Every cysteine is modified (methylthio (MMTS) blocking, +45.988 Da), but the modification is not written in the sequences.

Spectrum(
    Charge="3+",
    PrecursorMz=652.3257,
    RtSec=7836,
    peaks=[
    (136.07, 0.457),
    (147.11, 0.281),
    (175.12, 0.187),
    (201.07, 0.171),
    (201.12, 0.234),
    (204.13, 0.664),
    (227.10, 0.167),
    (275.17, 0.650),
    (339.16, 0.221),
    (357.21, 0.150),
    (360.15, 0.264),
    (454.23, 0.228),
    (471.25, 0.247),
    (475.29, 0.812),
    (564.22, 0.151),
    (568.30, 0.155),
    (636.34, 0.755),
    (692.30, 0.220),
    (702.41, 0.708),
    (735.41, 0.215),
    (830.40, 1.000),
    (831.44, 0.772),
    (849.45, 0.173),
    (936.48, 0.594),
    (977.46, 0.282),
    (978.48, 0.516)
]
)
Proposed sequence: KVENPFDFM(+15.99)ENISLAGK
Estimated confidence: very high
Formula: C87H135N21O28S | Theoretical neutral mass: 1953.9506 Da | Mass error: +2.4 ppm | Matched intensity: 68% | Bond coverage: 11 of 16 | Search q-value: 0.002 | Source protein: Ribonucleoside-diphosphate reductase small chain 1 (RNR2, P09938) | Measured neutral mass: 1953.955 Da
Fragment matches:
y1 147.11
int(IS) 201.12
y2 204.13
y3 275.17
b3 357.21
int(PFD) 360.15
b4-NH3 454.23
b4 471.25
y5 475.29
b5 568.30
y7 702.41
b7 830.40
y8 831.44
b8 977.46
y9 978.48

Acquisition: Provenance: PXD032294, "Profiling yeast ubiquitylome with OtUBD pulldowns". Source species: Saccharomyces cerevisiae. The sample: material: whole cell lysate, affinity pulldown eluate; medium: YPD; time: mid-exponential phase. Cleaved with trypsin. Run on Q Exactive.